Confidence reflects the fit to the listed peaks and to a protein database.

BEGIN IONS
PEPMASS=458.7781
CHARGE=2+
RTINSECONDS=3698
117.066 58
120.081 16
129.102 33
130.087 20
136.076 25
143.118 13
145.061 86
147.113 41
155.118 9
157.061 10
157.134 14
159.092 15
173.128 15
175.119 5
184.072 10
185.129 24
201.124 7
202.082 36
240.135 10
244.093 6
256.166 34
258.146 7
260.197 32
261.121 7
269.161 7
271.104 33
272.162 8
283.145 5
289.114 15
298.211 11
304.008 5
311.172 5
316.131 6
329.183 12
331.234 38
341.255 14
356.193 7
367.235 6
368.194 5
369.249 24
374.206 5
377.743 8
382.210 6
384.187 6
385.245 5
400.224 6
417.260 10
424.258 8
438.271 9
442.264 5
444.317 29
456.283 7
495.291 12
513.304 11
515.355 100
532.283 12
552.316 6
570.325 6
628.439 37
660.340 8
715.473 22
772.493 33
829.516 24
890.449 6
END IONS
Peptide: SGGSIALAIK 99%
PTMs: none; Molecular formula: C40H73N11O13; Error: +3.0 ppm; Explained intensity: 75%; Cleavages seen: 9 of 9; Protein's organism: Helicobacter cinaedi; Order taken from the database: none
Fragment assignments: a2 = 117.066, y1-H2O = 129.102, y1-NH3 = 130.087, b2 = 145.061, y1 = 147.113, int IA-CO = 157.134, int SI-CO = 173.128, b3-H2O = 184.072, int IA = 185.129, int SI = 201.124, b3 = 202.082, int GSI-H2O = 240.135, int ALA = 256.166, int GSI = 258.146, y2 = 260.197, a4 = 261.121, b4-H2O = 271.104, int SIA = 272.162, b4 = 289.114, int IAL = 298.211, int GSIA = 329.183, y3 = 331.234, int IALA = 369.249, y8-H2O^2+ = 377.743, b5-H2O = 384.187, int SIAL = 385.245, y4 = 444.317, y5 = 515.355, y6 = 628.439, y7 = 715.473, y8 = 772.493, y9 = 829.516

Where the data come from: Species of origin: Helicobacter cinaedi CCUG 18818 = ATCC BAA-847. Recorded for this sample: strain: ATCC BAA-847. Digestion enzyme: trypsin. The spectra were recorded on Q Exactive HF.